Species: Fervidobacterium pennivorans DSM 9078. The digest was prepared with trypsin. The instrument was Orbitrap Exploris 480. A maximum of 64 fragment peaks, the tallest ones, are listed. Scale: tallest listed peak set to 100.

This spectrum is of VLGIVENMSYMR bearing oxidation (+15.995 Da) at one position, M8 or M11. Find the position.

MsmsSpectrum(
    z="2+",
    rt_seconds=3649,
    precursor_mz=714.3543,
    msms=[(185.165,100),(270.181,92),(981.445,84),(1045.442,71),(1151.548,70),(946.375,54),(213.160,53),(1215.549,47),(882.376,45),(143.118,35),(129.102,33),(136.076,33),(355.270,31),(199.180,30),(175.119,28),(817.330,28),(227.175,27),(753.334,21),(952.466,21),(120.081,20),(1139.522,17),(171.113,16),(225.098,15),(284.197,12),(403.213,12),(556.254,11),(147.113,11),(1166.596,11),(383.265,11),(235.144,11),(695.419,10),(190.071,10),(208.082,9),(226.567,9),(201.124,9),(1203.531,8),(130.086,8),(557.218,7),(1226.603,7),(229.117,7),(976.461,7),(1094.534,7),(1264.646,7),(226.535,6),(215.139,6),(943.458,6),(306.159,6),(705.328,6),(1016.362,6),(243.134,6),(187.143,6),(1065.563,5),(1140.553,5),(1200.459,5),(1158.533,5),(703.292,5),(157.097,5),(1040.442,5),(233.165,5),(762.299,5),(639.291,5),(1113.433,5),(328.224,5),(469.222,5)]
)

Modified at M8: VLGIVENM[+15.9949]SYMR. y2 at 306.159, y3 at 469.222 and y4 at 556.254 will fit M8 but will not fit M11.

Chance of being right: 0.99
Labelled peaks: 136.076 -> immonium Y | 143.118 -> LG-CO internal | 171.113 -> LG internal | 175.119 -> y1 | 185.165 -> a2 | 201.124 -> VE-CO internal | 213.160 -> b2 | 229.117 -> VE internal | 270.181 -> b3 | 284.197 -> LGI internal | 306.159 -> y2 | 355.270 -> a4 | 383.265 -> b4 | 469.222 -> y3 | 556.254 -> y4 | 639.291 -> y5-CH4SO | 703.292 -> y5 | 753.334 -> y6-CH4SO | 817.330 -> y6 | 882.376 -> y7-CH4SO | 946.375 -> y7 | 981.445 -> y8-CH4SO | 1045.442 -> y8 | 1094.534 -> y9-CH4SO | 1151.548 -> y10-CH4SO | 1158.533 -> y9 | 1215.549 -> y10